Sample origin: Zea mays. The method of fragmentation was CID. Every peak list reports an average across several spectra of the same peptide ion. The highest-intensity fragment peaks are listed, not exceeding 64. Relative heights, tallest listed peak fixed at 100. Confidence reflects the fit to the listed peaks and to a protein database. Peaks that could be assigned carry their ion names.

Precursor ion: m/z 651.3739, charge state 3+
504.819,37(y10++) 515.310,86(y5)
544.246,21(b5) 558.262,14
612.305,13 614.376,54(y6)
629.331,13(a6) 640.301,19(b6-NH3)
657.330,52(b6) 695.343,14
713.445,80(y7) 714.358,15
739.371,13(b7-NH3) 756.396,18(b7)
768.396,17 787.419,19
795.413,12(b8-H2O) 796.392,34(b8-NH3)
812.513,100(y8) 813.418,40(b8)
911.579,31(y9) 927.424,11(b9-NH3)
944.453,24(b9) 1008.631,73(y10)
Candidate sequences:
1. VC(+57.02)LGNLVGMPVVVVPTGLK (prob. 0.99)
Explained intensity: 89%
Bonds covered: 10 of 18
Stretches of unproven order: V1-N5, P15-K19